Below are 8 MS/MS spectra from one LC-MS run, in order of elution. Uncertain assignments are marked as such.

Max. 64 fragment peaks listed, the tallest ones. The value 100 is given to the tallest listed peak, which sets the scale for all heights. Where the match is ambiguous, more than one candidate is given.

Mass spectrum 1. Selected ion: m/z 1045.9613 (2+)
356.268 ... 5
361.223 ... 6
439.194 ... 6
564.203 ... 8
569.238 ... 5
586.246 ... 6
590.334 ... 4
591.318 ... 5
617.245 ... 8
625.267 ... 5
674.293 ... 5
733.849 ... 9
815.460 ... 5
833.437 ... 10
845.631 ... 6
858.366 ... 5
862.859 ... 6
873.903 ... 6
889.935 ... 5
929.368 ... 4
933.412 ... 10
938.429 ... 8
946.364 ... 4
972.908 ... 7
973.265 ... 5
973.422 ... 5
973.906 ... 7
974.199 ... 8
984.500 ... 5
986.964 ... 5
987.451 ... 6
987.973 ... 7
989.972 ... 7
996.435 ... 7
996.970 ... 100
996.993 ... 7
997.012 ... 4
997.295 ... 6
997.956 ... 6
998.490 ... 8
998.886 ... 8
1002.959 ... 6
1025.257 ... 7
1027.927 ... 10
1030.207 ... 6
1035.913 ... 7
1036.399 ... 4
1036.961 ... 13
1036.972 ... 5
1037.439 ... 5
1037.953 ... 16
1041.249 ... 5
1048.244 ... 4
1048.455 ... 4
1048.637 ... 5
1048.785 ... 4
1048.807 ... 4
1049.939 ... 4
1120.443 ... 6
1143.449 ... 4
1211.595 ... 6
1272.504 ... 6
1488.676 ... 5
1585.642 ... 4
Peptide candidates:
1. SEEEQSSSS(ph)VKKDETNVK, probability 25%
2. SEEEQSSS(ph)SVKKDETNVK, probability 10%
3. SEEEQSS(ph)SSVKKDETNVK, probability 10%
4. S(ph)EEEQSSSSVKKDETNVK, probability 10%
The peaks do not settle the modification site.
Observed mass: 2089.908 Da
Ion assignments for the first candidate:
356.268 ... 5 internal VKK
361.223 ... 6 unknown
439.194 ... 6 unknown
564.203 ... 8 unknown
569.238 ... 5 unknown
586.246 ... 6 unknown
590.334 ... 4 unknown
591.318 ... 5 unknown
617.245 ... 8 unknown
625.267 ... 5 unknown
674.293 ... 5 unknown
733.849 ... 9 unknown
815.460 ... 5 unknown
833.437 ... 10 y7
845.631 ... 6 unknown
858.366 ... 5 unknown
862.859 ... 6 unknown
873.903 ... 6 unknown
889.935 ... 5 unknown
929.368 ... 4 unknown
933.412 ... 10 unknown
938.429 ... 8 unknown
946.364 ... 4 unknown
972.908 ... 7 b17(2+)
973.265 ... 5 unknown
973.422 ... 5 unknown
973.906 ... 7 unknown
974.199 ... 8 unknown
984.500 ... 5 unknown
986.964 ... 5 unknown
987.451 ... 6 unknown
987.973 ... 7 unknown
989.972 ... 7 unknown
996.435 ... 7 unknown
996.970 ... 100 prec-H3PO4(2+)
996.993 ... 7 unknown
997.012 ... 4 unknown
997.295 ... 6 unknown
997.956 ... 6 unknown
998.490 ... 8 unknown
998.886 ... 8 unknown
1002.959 ... 6 unknown
1025.257 ... 7 unknown
1027.927 ... 10 unknown
1030.207 ... 6 unknown
1035.913 ... 7 unknown
1036.399 ... 4 unknown
1036.961 ... 13 prec-H2O(2+)
1036.972 ... 5 unknown
1037.439 ... 5 prec-NH3(2+)
1037.953 ... 16 unknown
1041.249 ... 5 unknown
1048.244 ... 4 unknown
1048.455 ... 4 unknown
1048.637 ... 5 unknown
1048.785 ... 4 unknown
1048.807 ... 4 unknown
1049.939 ... 4 unknown
1120.443 ... 6 unknown
1143.449 ... 4 unknown
1211.595 ... 6 unknown
1272.504 ... 6 unknown
1488.676 ... 5 y13
1585.642 ... 4 unknown

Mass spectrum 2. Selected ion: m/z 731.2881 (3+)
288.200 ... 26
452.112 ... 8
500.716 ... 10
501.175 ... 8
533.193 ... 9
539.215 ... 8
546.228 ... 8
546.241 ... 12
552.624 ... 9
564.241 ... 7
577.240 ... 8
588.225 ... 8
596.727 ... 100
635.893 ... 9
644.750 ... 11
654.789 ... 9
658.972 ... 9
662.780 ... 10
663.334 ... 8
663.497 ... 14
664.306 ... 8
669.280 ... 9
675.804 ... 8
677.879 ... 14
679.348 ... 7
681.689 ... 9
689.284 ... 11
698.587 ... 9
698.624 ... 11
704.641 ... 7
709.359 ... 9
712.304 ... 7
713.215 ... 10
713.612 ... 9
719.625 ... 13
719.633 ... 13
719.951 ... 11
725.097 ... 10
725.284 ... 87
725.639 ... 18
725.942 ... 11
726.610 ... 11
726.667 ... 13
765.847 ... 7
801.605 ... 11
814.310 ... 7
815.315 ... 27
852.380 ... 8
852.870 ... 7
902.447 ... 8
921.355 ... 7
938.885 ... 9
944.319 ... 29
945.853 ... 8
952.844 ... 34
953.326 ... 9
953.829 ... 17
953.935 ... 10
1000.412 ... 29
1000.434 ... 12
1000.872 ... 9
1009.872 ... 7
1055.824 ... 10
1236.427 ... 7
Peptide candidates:
1. EYRDY(ph)RNDPY(ph)EQDIR, probability 80%
2. EY(ph)RDYRNDPY(ph)EQDIR, probability 10%
The peaks do not settle the modification site.
Source protein: Msx2-interacting protein (SPEN, Q96T58) | Species: Homo sapiens | Observed mass: 2190.842 Da
Ion assignments for the first candidate:
288.200 ... 26 y2
452.112 ... 8 unknown
500.716 ... 10 y7(2+)
501.175 ... 8 unknown
533.193 ... 9 unknown
539.215 ... 8 b7(2+)
546.228 ... 8 b4-H2O
546.241 ... 12 unknown
552.624 ... 9 unknown
564.241 ... 7 b4
577.240 ... 8 unknown
588.225 ... 8 unknown
596.727 ... 100 b8(2+)
635.893 ... 9 unknown
644.750 ... 11 unknown
654.789 ... 9 unknown
658.972 ... 9 unknown
662.780 ... 10 unknown
663.334 ... 8 unknown
663.497 ... 14 unknown
664.306 ... 8 unknown
669.280 ... 9 unknown
675.804 ... 8 unknown
677.879 ... 14 unknown
679.348 ... 7 unknown
681.689 ... 9 unknown
689.284 ... 11 unknown
698.587 ... 9 unknown
698.624 ... 11 prec-H3PO4(3+)
704.641 ... 7 unknown
709.359 ... 9 unknown
712.304 ... 7 unknown
713.215 ... 10 unknown
713.612 ... 9 unknown
719.625 ... 13 unknown
719.633 ... 13 unknown
719.951 ... 11 unknown
725.097 ... 10 unknown
725.284 ... 87 prec-H2O(3+)
725.639 ... 18 unknown
725.942 ... 11 unknown
726.610 ... 11 unknown
726.667 ... 13 unknown
765.847 ... 7 unknown
801.605 ... 11 unknown
814.310 ... 7 unknown
815.315 ... 27 unknown
852.380 ... 8 unknown
852.870 ... 7 unknown
902.447 ... 8 unknown
921.355 ... 7 unknown
938.885 ... 9 unknown
944.319 ... 29 b13-NH3(2+)
945.853 ... 8 unknown
952.844 ... 34 b13(2+)
953.326 ... 9 unknown
953.829 ... 17 unknown
953.935 ... 10 unknown
1000.412 ... 29 y7
1000.434 ... 12 unknown
1000.872 ... 9 b14-NH3(2+)
1009.872 ... 7 unknown
1055.824 ... 10 unknown
1236.427 ... 7 unknown

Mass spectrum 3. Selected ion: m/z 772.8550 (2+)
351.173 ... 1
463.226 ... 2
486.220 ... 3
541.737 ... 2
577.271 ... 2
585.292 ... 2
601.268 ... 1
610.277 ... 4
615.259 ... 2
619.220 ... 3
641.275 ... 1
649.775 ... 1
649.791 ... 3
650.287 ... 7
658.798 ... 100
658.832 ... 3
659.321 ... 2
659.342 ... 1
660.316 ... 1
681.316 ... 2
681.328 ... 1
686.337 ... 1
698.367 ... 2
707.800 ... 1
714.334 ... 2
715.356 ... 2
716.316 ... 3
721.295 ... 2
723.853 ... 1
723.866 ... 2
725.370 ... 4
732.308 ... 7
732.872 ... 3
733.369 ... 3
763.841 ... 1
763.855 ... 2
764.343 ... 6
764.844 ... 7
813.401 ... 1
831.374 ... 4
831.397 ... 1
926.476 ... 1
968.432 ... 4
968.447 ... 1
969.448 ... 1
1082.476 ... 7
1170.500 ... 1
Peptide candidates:
1. LDPHNHVLY(ph)SNR, probability 99%
Error: +1.4 ppm | Cleavages seen: 8 of 11 | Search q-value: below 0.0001 | Source protein: Stress-induced-phosphoprotein 1 (STIP1, P31948) | Species: Homo sapiens | Observed mass: 1543.695 Da | Order not fixed by the main ion series: Y9-R12
Ion assignments:
351.173 ... 1 unknown
463.226 ... 2 b4
486.220 ... 3 internal PHNH
541.737 ... 2 y8(2+)
577.271 ... 2 b5
585.292 ... 2 internal PHNHV
601.268 ... 1 y9-H2O(2+)
610.277 ... 4 y9(2+)
615.259 ... 2 unknown
619.220 ... 3 y4
641.275 ... 1 unknown
649.775 ... 1 unknown
649.791 ... 3 y10-H2O(2+)
650.287 ... 7 y10-NH3(2+)
658.798 ... 100 y10(2+)
658.832 ... 3 unknown
659.321 ... 2 unknown
659.342 ... 1 unknown
660.316 ... 1 unknown
681.316 ... 2 unknown
681.328 ... 1 unknown
686.337 ... 1 a6
698.367 ... 2 internal PHNHVL
707.800 ... 1 y11-NH3(2+)
714.334 ... 2 b6
715.356 ... 2 unknown
716.316 ... 3 y11(2+)
721.295 ... 2 unknown
723.853 ... 1 unknown
723.866 ... 2 prec-H3PO4(2+)
725.370 ... 4 unknown
732.308 ... 7 y5
732.872 ... 3 unknown
733.369 ... 3 unknown
763.841 ... 1 unknown
763.855 ... 2 prec-H2O(2+)
764.343 ... 6 prec-NH3(2+)
764.844 ... 7 prec-NH3(2+) iso1
813.401 ... 1 b7
831.374 ... 4 y6
831.397 ... 1 unknown
926.476 ... 1 b8
968.432 ... 4 y7
968.447 ... 1 unknown
969.448 ... 1 unknown
1082.476 ... 7 y8
1170.500 ... 1 unknown

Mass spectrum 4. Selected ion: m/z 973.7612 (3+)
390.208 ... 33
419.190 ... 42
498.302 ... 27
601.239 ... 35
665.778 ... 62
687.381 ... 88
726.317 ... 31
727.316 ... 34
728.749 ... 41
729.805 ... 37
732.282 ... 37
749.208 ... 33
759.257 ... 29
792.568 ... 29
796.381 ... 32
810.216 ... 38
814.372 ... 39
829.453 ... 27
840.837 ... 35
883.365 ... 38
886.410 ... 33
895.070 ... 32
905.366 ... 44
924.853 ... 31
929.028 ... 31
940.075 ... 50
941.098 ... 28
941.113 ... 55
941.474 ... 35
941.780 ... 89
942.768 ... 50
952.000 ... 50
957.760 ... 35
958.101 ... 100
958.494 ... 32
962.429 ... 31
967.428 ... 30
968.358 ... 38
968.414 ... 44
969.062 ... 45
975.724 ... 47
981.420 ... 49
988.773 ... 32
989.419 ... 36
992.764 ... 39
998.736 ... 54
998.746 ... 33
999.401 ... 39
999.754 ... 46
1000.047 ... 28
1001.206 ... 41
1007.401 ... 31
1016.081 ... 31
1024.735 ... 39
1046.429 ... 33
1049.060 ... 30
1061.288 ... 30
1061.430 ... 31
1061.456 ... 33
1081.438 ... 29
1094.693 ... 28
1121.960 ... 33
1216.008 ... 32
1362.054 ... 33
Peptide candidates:
1. KIQQGEEEEKES(ph)S(ph)GEIEAAPVTGTGR, probability 90%
Error: +1.2 ppm | Cleavages seen: 8 of 25 | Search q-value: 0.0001 | Source protein: HEAT repeat-containing protein 6 (HEATR6, Q6AI08) | Species: Homo sapiens | Observed mass: 2918.262 Da | Order not fixed by the main ion series: K1-Q4, G5-E8, E9-E15, P20-T22, G23-R26
Ion assignments:
390.208 ... 33 y4
419.190 ... 42 unknown
498.302 ... 27 b4
601.239 ... 35 unknown
665.778 ... 62 unknown
687.381 ... 88 y7
726.317 ... 31 unknown
727.316 ... 34 unknown
728.749 ... 41 unknown
729.805 ... 37 unknown
732.282 ... 37 unknown
749.208 ... 33 unknown
759.257 ... 29 unknown
792.568 ... 29 unknown
796.381 ... 32 b7-NH3
810.216 ... 38 unknown
814.372 ... 39 unknown
829.453 ... 27 y9
840.837 ... 35 unknown
883.365 ... 38 unknown
886.410 ... 33 unknown
895.070 ... 32 unknown
905.366 ... 44 unknown
924.853 ... 31 b15(2+)
929.028 ... 31 unknown
940.075 ... 50 unknown
941.098 ... 28 prec-H3PO4(3+)
941.113 ... 55 unknown
941.474 ... 35 y10-NH3
941.780 ... 89 unknown
942.768 ... 50 unknown
952.000 ... 50 unknown
957.760 ... 35 unknown
958.101 ... 100 unknown
958.494 ... 32 y10
962.429 ... 31 unknown
967.428 ... 30 unknown
968.358 ... 38 unknown
968.414 ... 44 unknown
969.062 ... 45 unknown
975.724 ... 47 unknown
981.420 ... 49 unknown
988.773 ... 32 unknown
989.419 ... 36 y18(2+)
992.764 ... 39 unknown
998.736 ... 54 unknown
998.746 ... 33 unknown
999.401 ... 39 unknown
999.754 ... 46 unknown
1000.047 ... 28 unknown
1001.206 ... 41 unknown
1007.401 ... 31 unknown
1016.081 ... 31 unknown
1024.735 ... 39 unknown
1046.429 ... 33 unknown
1049.060 ... 30 unknown
1061.288 ... 30 unknown
1061.430 ... 31 unknown
1061.456 ... 33 unknown
1081.438 ... 29 b18(2+)
1094.693 ... 28 unknown
1121.960 ... 33 unknown
1216.008 ... 32 unknown
1362.054 ... 33 unknown

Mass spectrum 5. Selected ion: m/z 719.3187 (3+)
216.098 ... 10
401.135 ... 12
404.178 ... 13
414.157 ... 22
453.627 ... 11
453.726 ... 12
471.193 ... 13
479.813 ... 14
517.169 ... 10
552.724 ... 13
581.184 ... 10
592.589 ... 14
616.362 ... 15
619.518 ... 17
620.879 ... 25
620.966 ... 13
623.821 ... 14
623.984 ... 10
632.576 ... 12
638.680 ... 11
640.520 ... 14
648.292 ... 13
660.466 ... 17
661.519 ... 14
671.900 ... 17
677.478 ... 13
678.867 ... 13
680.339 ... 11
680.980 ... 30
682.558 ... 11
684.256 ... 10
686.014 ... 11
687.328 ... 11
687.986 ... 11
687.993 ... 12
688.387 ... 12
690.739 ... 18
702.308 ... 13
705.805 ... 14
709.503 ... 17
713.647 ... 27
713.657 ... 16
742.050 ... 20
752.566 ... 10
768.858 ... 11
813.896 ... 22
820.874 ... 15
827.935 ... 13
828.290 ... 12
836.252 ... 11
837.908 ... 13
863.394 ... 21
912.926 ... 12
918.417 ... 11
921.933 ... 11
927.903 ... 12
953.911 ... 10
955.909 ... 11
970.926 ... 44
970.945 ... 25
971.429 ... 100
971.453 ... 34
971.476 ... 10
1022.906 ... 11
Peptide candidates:
1. SQSESSDEVTELDLS(ph)HGKK, probability 45%
2. SQSESSDEVT(ph)ELDLSHGKK, probability 5%
The peaks do not settle the modification site.
Observed mass: 2154.934 Da
Ion assignments for the first candidate:
216.098 ... 10 b2
401.135 ... 12 unknown
404.178 ... 13 unknown
414.157 ... 22 b4-H2O
453.627 ... 11 unknown
453.726 ... 12 unknown
471.193 ... 13 unknown
479.813 ... 14 unknown
517.169 ... 10 unknown
552.724 ... 13 unknown
581.184 ... 10 unknown
592.589 ... 14 unknown
616.362 ... 15 unknown
619.518 ... 17 unknown
620.879 ... 25 unknown
620.966 ... 13 unknown
623.821 ... 14 unknown
623.984 ... 10 unknown
632.576 ... 12 unknown
638.680 ... 11 unknown
640.520 ... 14 unknown
648.292 ... 13 unknown
660.466 ... 17 unknown
661.519 ... 14 unknown
671.900 ... 17 unknown
677.478 ... 13 unknown
678.867 ... 13 unknown
680.339 ... 11 unknown
680.980 ... 30 unknown
682.558 ... 11 unknown
684.256 ... 10 unknown
686.014 ... 11 unknown
687.328 ... 11 unknown
687.986 ... 11 unknown
687.993 ... 12 unknown
688.387 ... 12 unknown
690.739 ... 18 unknown
702.308 ... 13 unknown
705.805 ... 14 unknown
709.503 ... 17 unknown
713.647 ... 27 prec-NH3(3+)
713.657 ... 16 unknown
742.050 ... 20 unknown
752.566 ... 10 unknown
768.858 ... 11 unknown
813.896 ... 22 y15-H3PO4(2+)
820.874 ... 15 unknown
827.935 ... 13 unknown
828.290 ... 12 unknown
836.252 ... 11 unknown
837.908 ... 13 unknown
863.394 ... 21 unknown
912.926 ... 12 unknown
918.417 ... 11 y16-H2O(2+)
921.933 ... 11 y17-H3PO4(2+)
927.903 ... 12 unknown
953.911 ... 10 unknown
955.909 ... 11 unknown
970.926 ... 44 y17(2+)
970.945 ... 25 unknown
971.429 ... 100 y17(2+) iso1
971.453 ... 34 unknown
971.476 ... 10 unknown
1022.906 ... 11 unknown

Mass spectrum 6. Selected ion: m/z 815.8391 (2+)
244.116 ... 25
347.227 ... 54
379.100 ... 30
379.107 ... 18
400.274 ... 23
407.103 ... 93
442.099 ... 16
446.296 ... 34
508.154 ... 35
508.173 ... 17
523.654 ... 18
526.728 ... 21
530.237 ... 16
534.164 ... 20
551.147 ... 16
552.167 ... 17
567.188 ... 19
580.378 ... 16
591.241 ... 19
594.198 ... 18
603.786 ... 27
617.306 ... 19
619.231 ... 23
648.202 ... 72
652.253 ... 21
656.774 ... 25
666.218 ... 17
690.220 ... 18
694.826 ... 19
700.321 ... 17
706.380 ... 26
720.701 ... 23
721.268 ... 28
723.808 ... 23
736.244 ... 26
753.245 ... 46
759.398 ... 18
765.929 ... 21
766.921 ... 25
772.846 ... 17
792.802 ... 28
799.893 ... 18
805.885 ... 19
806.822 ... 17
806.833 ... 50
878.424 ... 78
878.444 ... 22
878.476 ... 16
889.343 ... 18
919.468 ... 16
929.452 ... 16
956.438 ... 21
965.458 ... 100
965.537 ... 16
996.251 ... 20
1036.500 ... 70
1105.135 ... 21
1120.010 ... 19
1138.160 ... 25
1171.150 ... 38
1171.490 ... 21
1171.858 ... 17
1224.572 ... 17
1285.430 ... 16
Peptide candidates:
1. YY(ph)TSASGDEMVSLK, probability 90%
2. Y(ph)YTSASGDEMVSLK, probability 10%
The peaks do not settle the modification site.
Error: +0.2 ppm | Cleavages seen: 8 of 13 | Source protein: Heat shock protein HSP 90-alpha (HSP90AA1, P07900) | Species: Homo sapiens | Observed mass: 1629.664 Da | Order not fixed by the main ion series: Y1-Y2, G7-D8, E9-M10, S12-K14
Ion assignments for the first candidate:
244.116 ... 25 unknown
347.227 ... 54 y3
379.100 ... 30 unknown
379.107 ... 18 a2
400.274 ... 23 unknown
407.103 ... 93 b2
442.099 ... 16 unknown
446.296 ... 34 y4
508.154 ... 35 b3
508.173 ... 17 unknown
523.654 ... 18 unknown
526.728 ... 21 unknown
530.237 ... 16 unknown
534.164 ... 20 unknown
551.147 ... 16 unknown
552.167 ... 17 unknown
567.188 ... 19 unknown
580.378 ... 16 unknown
591.241 ... 19 unknown
594.198 ... 18 unknown
603.786 ... 27 y12-H2O(2+)
617.306 ... 19 unknown
619.231 ... 23 unknown
648.202 ... 72 b5-H2O
652.253 ... 21 unknown
656.774 ... 25 unknown
666.218 ... 17 b5
690.220 ... 18 unknown
694.826 ... 19 unknown
700.321 ... 17 unknown
706.380 ... 26 y6
720.701 ... 23 unknown
721.268 ... 28 unknown
723.808 ... 23 unknown
736.244 ... 26 unknown
753.245 ... 46 b6
759.398 ... 18 unknown
765.929 ... 21 unknown
766.921 ... 25 unknown
772.846 ... 17 unknown
792.802 ... 28 unknown
799.893 ... 18 unknown
805.885 ... 19 unknown
806.822 ... 17 unknown
806.833 ... 50 prec-H2O(2+)
878.424 ... 78 y8
878.444 ... 22 unknown
878.476 ... 16 unknown
889.343 ... 18 unknown
919.468 ... 16 unknown
929.452 ... 16 unknown
956.438 ... 21 unknown
965.458 ... 100 y9
965.537 ... 16 unknown
996.251 ... 20 unknown
1036.500 ... 70 y10
1105.135 ... 21 unknown
1120.010 ... 19 unknown
1138.160 ... 25 unknown
1171.150 ... 38 unknown
1171.490 ... 21 unknown
1171.858 ... 17 unknown
1224.572 ... 17 y12
1285.430 ... 16 unknown

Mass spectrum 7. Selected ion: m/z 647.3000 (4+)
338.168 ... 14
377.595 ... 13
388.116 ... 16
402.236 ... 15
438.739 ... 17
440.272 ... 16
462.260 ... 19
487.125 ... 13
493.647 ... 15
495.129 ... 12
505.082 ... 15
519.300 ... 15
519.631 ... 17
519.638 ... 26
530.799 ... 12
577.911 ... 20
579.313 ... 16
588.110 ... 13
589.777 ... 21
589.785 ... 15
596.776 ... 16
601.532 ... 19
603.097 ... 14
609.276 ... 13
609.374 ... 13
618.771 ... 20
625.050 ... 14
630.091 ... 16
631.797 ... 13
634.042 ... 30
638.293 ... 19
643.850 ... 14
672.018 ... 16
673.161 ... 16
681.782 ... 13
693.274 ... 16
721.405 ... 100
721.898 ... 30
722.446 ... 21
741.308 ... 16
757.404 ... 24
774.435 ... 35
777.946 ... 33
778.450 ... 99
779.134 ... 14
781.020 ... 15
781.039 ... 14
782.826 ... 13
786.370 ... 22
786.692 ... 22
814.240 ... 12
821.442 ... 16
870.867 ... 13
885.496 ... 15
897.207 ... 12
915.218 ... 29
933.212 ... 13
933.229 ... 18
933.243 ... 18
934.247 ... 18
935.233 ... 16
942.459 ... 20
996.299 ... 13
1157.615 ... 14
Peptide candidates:
1. ETTY(ph)Y(ph)DVLGVKPNATQEELKK, probability 85%
Error: +0.2 ppm | Cleavages seen: 7 of 20 | Source protein: DnaJ homolog subfamily A member 1 (DNAJA1, P31689) | Species: Homo sapiens | Observed mass: 2585.171 Da | Order not fixed by the main ion series: E1-T2, T3-D6, V10-K11, P12-T15, Q16-K21
Ion assignments:
338.168 ... 14 unknown
377.595 ... 13 unknown
388.116 ... 16 unknown
402.236 ... 15 unknown
438.739 ... 17 unknown
440.272 ... 16 unknown
462.260 ... 19 y12(3+)
487.125 ... 13 unknown
493.647 ... 15 unknown
495.129 ... 12 unknown
505.082 ... 15 unknown
519.300 ... 15 unknown
519.631 ... 17 unknown
519.638 ... 26 unknown
530.799 ... 12 unknown
577.911 ... 20 unknown
579.313 ... 16 y10(2+)
588.110 ... 13 internal TY(ph)Y(ph)
589.777 ... 21 y19(4+)
589.785 ... 15 unknown
596.776 ... 16 unknown
601.532 ... 19 unknown
603.097 ... 14 unknown
609.276 ... 13 unknown
609.374 ... 13 unknown
618.771 ... 20 unknown
625.050 ... 14 unknown
630.091 ... 16 unknown
631.797 ... 13 unknown
634.042 ... 30 unknown
638.293 ... 19 unknown
643.850 ... 14 unknown
672.018 ... 16 unknown
673.161 ... 16 unknown
681.782 ... 13 unknown
693.274 ... 16 unknown
721.405 ... 100 y13(2+)
721.898 ... 30 unknown
722.446 ... 21 unknown
741.308 ... 16 unknown
757.404 ... 24 y6-NH3
774.435 ... 35 y6
777.946 ... 33 y14(2+)
778.450 ... 99 unknown
779.134 ... 14 unknown
781.020 ... 15 unknown
781.039 ... 14 unknown
782.826 ... 13 unknown
786.370 ... 22 unknown
786.692 ... 22 unknown
814.240 ... 12 unknown
821.442 ... 16 unknown
870.867 ... 13 unknown
885.496 ... 15 unknown
897.207 ... 12 unknown
915.218 ... 29 b6-H2O
933.212 ... 13 unknown
933.229 ... 18 b6
933.243 ... 18 unknown
934.247 ... 18 unknown
935.233 ... 16 unknown
942.459 ... 20 unknown
996.299 ... 13 unknown
1157.615 ... 14 y10

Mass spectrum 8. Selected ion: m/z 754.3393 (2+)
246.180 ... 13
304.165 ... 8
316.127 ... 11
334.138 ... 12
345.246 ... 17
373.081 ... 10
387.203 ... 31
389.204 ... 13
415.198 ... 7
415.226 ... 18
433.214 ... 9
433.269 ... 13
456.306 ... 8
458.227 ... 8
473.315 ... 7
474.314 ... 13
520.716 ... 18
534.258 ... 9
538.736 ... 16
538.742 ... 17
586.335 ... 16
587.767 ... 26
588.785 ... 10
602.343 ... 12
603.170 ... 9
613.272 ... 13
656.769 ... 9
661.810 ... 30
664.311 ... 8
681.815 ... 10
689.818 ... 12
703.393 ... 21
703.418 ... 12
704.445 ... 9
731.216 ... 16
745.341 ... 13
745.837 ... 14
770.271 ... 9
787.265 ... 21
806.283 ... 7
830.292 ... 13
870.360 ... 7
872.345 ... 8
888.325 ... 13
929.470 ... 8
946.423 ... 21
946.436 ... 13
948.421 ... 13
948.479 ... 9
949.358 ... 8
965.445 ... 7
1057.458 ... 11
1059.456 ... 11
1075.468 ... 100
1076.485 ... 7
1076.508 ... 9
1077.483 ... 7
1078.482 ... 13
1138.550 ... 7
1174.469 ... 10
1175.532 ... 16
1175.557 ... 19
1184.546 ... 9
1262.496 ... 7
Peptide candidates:
1. EGFVEY(ph)TEQVVK, probability 99%
Error: -0.2 ppm | Cleavages seen: 9 of 11 | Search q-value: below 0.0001 | Observed mass: 1506.664 Da | Order not fixed by the main ion series: G2-F3, V11-K12
Ion assignments:
246.180 ... 13 y2
304.165 ... 8 internal GFV
316.127 ... 11 b3-H2O
334.138 ... 12 b3
345.246 ... 17 y3
373.081 ... 10 unknown
387.203 ... 31 unknown
389.204 ... 13 unknown
415.198 ... 7 b4-H2O
415.226 ... 18 unknown
433.214 ... 9 b4
433.269 ... 13 unknown
456.306 ... 8 unknown
458.227 ... 8 unknown
473.315 ... 7 y4
474.314 ... 13 unknown
520.716 ... 18 unknown
534.258 ... 9 unknown
538.736 ... 16 unknown
538.742 ... 17 unknown
586.335 ... 16 unknown
587.767 ... 26 y9(2+)
588.785 ... 10 unknown
602.343 ... 12 y5
603.170 ... 9 internal EY(ph)TE
613.272 ... 13 unknown
656.769 ... 9 unknown
661.810 ... 30 unknown
664.311 ... 8 unknown
681.815 ... 10 unknown
689.818 ... 12 y11(2+)
703.393 ... 21 y6
703.418 ... 12 unknown
704.445 ... 9 unknown
731.216 ... 16 unknown
745.341 ... 13 prec-H2O(2+)
745.837 ... 14 prec-NH3(2+)
770.271 ... 9 unknown
787.265 ... 21 b6-H2O
806.283 ... 7 unknown
830.292 ... 13 unknown
870.360 ... 7 unknown
872.345 ... 8 unknown
888.325 ... 13 b7-H2O
929.470 ... 8 unknown
946.423 ... 21 y7
946.436 ... 13 unknown
948.421 ... 13 unknown
948.479 ... 9 unknown
949.358 ... 8 unknown
965.445 ... 7 unknown
1057.458 ... 11 y8-H2O
1059.456 ... 11 unknown
1075.468 ... 100 y8
1076.485 ... 7 unknown
1076.508 ... 9 unknown
1077.483 ... 7 unknown
1078.482 ... 13 unknown
1138.550 ... 7 unknown
1174.469 ... 10 unknown
1175.532 ... 16 unknown
1175.557 ... 19 unknown
1184.546 ... 9 unknown
1262.496 ... 7 b10

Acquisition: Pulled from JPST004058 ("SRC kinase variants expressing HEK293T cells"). Taxon: Homo sapiens. Recorded for this sample: strain: HEK293T; material: cell lysate; extract: TiO2 phosphopeptide enrichment. Enzyme used for proteolysis: trypsin.